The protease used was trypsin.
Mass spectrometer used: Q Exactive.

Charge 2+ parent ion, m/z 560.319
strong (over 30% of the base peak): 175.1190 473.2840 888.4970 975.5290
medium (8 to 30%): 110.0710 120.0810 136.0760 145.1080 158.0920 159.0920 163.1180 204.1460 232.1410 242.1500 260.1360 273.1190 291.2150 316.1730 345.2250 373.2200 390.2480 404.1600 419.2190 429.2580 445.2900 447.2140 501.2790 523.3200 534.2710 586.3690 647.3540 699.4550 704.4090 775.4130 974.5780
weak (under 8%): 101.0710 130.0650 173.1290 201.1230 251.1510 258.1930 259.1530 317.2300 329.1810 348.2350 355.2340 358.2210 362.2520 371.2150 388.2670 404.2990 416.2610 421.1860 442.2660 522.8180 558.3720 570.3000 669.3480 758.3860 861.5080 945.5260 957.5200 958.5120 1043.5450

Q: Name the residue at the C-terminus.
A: Arginine (R)

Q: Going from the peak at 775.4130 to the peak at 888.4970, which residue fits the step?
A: Between the peaks lies a gap of 113.0840, matching leucine or isoleucine (L/I), for which the residue mass is 113.0841.

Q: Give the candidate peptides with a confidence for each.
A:
1) [iTRAQ4plex]-SLQLLMDR, confident, 99%

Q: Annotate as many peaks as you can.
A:
m/z 175.12: y1
m/z 421.19: y3
m/z 534.27: y4
m/z 647.35: y5
m/z 775.41: y6
m/z 888.50: y7
m/z 232.14: b1
m/z 345.23: b2
m/z 473.28: b3
m/z 586.37: b4
m/z 699.46: b5
m/z 945.53: b7
m/z 158.09: y1-NH3
m/z 273.12: y2-NH3
m/z 404.16: y3-NH3
m/z 758.39: y6-NH3
m/z 204.15: a1
m/z 317.23: a2
m/z 445.29: a3
m/z 558.37: a4
m/z 355.23: internal-LQL
m/z 101.07: Q immonium
m/z 145.11: tag ion